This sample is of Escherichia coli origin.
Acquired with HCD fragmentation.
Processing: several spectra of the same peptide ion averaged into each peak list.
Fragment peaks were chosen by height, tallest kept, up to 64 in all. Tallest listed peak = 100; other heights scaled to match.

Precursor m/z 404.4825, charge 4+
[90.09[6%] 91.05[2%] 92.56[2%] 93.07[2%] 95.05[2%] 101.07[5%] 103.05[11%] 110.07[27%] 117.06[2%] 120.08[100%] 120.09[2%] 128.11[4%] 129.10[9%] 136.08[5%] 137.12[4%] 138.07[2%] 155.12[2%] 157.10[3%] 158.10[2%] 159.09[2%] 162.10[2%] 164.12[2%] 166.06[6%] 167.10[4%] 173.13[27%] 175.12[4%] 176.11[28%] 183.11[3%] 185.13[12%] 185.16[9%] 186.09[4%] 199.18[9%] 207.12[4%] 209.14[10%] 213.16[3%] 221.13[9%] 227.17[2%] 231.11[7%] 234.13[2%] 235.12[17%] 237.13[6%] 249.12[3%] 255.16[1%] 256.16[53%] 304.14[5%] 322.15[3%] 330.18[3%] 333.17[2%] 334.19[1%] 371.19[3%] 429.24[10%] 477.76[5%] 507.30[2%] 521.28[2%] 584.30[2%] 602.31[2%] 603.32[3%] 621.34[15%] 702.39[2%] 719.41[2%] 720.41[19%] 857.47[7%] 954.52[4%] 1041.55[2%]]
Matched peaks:
  185.13 y1 +R[+10.0083]
  256.16 y2 +A
  371.19 y3 +D
  507.30 y4 +K[+8.0142]
  621.34 y5 +N
  720.41 y6 +V
  857.47 y7 +H
  429.24 y7²⁺
  954.52 y8 +P
  477.76 y8²⁺
  1041.55 y9 +S
  521.28 y9²⁺
  249.12 b2 +FT
  231.11 b2-H2O
  330.18 b3-H2O
  221.13 a2
  185.16 VL-CO internal
  199.18 LI-CO internal
  207.12 PH-CO internal
  209.14 HV-CO internal
  213.16 VL internal
  227.17 LI internal
  235.12 PH internal
  237.13 HV internal
  304.14 SPH-H2O internal
  322.15 SPH internal
  334.19 PHV internal
  110.07 immonium H
  120.08 immonium F
Putative peptide: FTVLISPHVNK[+8.0142]DAR[+10.0083]
ID confidence: near certain
PTMs: a heavy SILAC label on K11 and a heavy SILAC label on R14; Organism: Escherichia coli